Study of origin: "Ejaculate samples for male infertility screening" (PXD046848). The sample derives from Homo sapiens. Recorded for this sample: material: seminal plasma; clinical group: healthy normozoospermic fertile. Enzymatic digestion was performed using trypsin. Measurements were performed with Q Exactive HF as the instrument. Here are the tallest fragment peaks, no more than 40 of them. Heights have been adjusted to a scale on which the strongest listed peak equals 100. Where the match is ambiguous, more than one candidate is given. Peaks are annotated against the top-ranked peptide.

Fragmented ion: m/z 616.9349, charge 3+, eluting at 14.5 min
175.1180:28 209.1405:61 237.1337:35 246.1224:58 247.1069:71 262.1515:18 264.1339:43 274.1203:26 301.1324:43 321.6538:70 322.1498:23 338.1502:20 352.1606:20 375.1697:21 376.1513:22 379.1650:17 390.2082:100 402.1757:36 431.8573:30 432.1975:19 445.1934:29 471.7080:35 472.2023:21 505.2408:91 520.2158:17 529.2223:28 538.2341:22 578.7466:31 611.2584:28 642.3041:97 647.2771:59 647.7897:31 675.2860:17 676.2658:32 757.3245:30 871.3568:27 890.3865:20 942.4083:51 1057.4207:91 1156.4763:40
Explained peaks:
175.1180,y1
262.1515,y2
390.2082,y3
505.2408,y4
642.3041,y5
321.6538,y5(2+)
757.3245,y6
379.1650,y6(2+)
871.3568,y7
942.4083,y8
471.7080,y8(2+)
1057.4207,y9
529.2223,y9(2+)
1156.4763,y10
578.7466,y10(2+)
647.2771,y11(2+)
520.2158,y9-H2O(2+)
274.1203,b2-H2O
375.1697,b3-H2O
376.1513,b3-NH3
538.2341,b4-H2O
675.2860,b5-H2O
676.2658,b5-NH3
338.1502,b5-H2O(2+)
445.1934,b7-H2O(2+)
264.1339,a2
611.2584,parent-NH3(3+)
209.1405,int HV-CO
237.1337,int HV
301.1324,int YH
352.1606,int HVD
402.1757,int TYH
Top candidate: QYTYHVDANDHDQSR (99%)
Modified residues: none; Chemical formula: C77H109N25O29; Theoretical neutral mass: 1847.7823 Da; Error: +0.3 ppm; Intensity explained: 82%; Bond coverage: 11 of 14; Protein: Semenogelin-1 (SEMG1, P04279); Residues: 66-80; Species: Homo sapiens; Precursor neutral mass: 1847.783 Da; Peptide ends: one end was not made by the enzyme; Order taken from the database: Q1-Y4